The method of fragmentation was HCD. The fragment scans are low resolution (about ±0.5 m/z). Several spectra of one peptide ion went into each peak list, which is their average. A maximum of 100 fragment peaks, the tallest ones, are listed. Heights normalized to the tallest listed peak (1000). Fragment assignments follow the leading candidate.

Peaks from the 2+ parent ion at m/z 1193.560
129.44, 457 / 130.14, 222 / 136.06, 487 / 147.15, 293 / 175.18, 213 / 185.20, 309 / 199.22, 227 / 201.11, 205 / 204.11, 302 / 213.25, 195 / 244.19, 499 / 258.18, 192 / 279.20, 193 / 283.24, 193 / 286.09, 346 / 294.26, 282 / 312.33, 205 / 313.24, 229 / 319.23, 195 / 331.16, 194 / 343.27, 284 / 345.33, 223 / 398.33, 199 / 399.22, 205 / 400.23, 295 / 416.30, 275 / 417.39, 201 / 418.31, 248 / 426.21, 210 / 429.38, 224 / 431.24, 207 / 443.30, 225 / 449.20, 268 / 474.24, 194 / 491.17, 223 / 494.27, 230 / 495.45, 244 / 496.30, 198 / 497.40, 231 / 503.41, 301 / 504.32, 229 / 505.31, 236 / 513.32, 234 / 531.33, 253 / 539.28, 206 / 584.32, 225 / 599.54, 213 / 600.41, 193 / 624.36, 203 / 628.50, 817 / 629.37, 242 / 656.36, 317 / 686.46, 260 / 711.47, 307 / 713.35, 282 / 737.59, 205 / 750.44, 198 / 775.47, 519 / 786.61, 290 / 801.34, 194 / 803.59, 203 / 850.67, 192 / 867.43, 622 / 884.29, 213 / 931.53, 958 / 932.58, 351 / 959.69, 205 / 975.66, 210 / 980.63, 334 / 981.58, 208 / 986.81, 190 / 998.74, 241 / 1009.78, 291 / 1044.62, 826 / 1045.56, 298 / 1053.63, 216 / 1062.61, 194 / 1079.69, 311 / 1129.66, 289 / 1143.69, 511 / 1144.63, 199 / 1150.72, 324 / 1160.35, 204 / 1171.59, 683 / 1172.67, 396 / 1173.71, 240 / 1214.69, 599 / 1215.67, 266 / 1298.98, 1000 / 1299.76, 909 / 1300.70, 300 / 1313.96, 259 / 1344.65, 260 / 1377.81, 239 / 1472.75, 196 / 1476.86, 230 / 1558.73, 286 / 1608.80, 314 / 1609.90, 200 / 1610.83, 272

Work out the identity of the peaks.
[(130.14, "y1-NH3"), (136.06, "Y immonium"), (147.15, "y1 or a2"), (175.18, "b2"), (244.19, "y2"), (286.09, "b3-H2O"), (343.27, "b4-H2O"), (345.33, "y3"), (398.33, "y4-H2O"), (400.23, "b5-H2O"), (416.30, "y4"), (418.31, "b5"), (513.32, "b6-H2O or y5-H2O"), (531.33, "b6 or y5"), (584.32, "b7-H2O"), (628.50, "y6"), (629.37, "y6 iso1"), (713.35, "b8-H2O"), (775.47, "y7"), (931.53, "y9"), (932.58, "y9 iso1"), (1044.62, "y10"), (1045.56, "y10 iso1"), (1143.69, "y11"), (1144.63, "y11 iso1"), (1214.69, "y12"), (1215.67, "y12 iso1"), (1377.81, "y13")]

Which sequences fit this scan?
- SSEGGIAEDYYAVLGVM(ox)PDATPK: 99%

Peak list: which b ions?
b2 and b5.

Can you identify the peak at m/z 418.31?
The peak at m/z 418.31 is the ion b5, which here means the first 5 residues (SSEGG), charge 1+.

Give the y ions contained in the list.
y2, y3, y4, y6, y7, y9, y10, y11, y12 and y13.